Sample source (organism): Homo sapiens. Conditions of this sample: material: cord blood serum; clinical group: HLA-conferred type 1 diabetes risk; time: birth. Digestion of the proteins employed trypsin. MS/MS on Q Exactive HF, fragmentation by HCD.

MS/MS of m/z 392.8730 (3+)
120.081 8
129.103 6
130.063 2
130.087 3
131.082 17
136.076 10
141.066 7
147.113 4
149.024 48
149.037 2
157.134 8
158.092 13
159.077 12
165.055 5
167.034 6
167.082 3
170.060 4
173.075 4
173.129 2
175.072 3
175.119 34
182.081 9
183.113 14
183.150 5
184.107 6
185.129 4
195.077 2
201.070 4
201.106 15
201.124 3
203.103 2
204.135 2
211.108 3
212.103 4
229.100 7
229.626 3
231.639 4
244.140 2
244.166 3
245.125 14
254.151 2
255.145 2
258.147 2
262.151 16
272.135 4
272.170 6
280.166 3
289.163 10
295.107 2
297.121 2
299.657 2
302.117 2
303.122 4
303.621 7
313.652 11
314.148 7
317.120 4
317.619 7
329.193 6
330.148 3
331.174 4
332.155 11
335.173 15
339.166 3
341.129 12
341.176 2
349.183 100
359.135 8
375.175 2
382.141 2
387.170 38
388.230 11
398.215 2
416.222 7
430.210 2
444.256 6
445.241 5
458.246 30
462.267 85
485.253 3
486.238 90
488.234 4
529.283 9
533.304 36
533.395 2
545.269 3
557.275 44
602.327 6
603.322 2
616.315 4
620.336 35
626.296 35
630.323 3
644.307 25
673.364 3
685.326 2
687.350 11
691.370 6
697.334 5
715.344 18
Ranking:
- M(+15.99)VT(-18.01)GVASALSSR (more likely than not)
Peak labels: 349.183: y3; 486.238: b5; 462.267: y4; 557.275: b6; 387.170: b4; 533.304: y5; 626.296: b7-H2O; 620.336: y6; 175.119: y1; 458.246: a5; 644.307: b7; 715.344: b8; 131.082: AS-CO internal; 262.151: y2; 183.113: b2-CH4SO; 245.125: y2-NH3; 158.092: y1-NH3; 159.077: AS internal; 332.155: y3-NH3; 687.350: a8; 529.283: a6; 157.134: AL-CO internal; 229.100: b2-H2O; 141.066: T(-18.01)G internal; 602.327: y6-H2O; 444.256: y4-H2O; 691.370: y7; 697.334: b8-H2O; 445.241: y4-NH3; 231.639: y4++; 331.174: y3-H2O; 616.315: a7; 185.129: AL internal; 175.072: SS internal; 673.364: y7-H2O; 201.124: LS internal; 330.148: b3; 173.129: LS-CO internal; 258.147: y5-H2O++; 244.140: y2-H2O